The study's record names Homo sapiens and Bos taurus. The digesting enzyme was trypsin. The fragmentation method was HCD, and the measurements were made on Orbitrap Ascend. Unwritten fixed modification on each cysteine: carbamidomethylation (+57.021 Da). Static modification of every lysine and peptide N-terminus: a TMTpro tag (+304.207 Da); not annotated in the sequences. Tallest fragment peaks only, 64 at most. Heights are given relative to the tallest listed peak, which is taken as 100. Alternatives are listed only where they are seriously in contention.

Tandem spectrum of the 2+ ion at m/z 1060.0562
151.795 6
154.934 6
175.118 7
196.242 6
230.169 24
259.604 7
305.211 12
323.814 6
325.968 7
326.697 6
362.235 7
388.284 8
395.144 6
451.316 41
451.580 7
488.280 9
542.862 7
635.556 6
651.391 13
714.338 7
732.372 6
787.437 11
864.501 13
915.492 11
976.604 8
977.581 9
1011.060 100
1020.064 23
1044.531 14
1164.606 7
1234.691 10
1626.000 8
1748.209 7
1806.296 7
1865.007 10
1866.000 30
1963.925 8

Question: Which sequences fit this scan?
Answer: GGS[+79.9663]WIQEINVAEK [99%]

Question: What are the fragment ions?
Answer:
305.21 whole tag
362.24 b1
451.32 y1
488.28 b3-98
651.39 y3
787.44 b5-98
864.50 y5
915.49 b6-98
977.58 y6
1011.06 p-98^2
1044.53 b7-98
1234.69 y8

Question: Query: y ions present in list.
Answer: y1, y3, y5, y6 and y8.

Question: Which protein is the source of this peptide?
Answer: DNA-dependent protein kinase catalytic subunit (PRKDC, P78527, Homo sapiens), residues 4024 to 4036.

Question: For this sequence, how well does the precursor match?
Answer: The calculated value is m/z 1060.0577, and the resulting error is -1.4 ppm.